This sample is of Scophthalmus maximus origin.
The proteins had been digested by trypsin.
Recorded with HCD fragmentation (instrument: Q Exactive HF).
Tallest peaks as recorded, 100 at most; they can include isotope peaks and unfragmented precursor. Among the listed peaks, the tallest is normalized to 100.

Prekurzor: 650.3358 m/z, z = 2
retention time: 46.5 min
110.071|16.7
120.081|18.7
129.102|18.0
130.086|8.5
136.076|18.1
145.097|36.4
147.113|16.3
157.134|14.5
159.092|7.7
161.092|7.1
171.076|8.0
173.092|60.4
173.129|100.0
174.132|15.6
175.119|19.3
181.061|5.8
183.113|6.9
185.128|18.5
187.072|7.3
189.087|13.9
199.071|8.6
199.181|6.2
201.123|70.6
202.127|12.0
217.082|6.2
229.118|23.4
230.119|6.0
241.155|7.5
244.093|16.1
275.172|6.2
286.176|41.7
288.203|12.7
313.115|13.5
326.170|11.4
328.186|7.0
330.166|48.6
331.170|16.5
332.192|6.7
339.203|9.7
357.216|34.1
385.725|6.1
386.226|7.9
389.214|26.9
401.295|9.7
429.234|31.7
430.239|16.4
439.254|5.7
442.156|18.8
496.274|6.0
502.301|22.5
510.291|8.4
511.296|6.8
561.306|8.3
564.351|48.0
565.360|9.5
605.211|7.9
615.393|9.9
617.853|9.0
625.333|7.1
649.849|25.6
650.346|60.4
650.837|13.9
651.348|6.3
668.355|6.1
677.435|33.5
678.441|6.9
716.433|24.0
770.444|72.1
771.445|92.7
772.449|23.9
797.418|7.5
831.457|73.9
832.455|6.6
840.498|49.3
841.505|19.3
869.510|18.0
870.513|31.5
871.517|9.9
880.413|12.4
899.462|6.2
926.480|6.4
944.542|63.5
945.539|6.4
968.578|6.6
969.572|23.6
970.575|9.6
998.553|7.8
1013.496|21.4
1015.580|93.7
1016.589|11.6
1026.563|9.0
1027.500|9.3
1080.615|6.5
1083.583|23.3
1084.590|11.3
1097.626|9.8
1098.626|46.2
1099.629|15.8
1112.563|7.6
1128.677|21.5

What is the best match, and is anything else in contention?
1) ESGGEYIYILR (confidence 99%)

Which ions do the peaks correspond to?
840.50 [y6], 564.35 [y4], 677.44 [y5], 1083.58 [y9], 175.12 [y1], 841.51 [y6 iso1], 442.16 [b5-H2O], 136.08 [Imm-Y], 189.09 [a2], 313.12 [b4-H2O], 288.20 [y2], 1084.59 [y9 iso1], 1026.56 [y8], 199.07 [b2-H2O], 678.44 [y5 iso1], 217.08 [b2]
Probably co-isolated: TAIAIDTIINQK, 2+, precursor 650.88. Ions: 147.11 [y1], 173.09 [b2], 275.17 [y2], 286.18 [b3], 357.22 [b4], 389.21 [y3], 502.30 [y4], 716.43 [y6], 831.46 [y7], 944.54 [y8], 1015.58 [y9]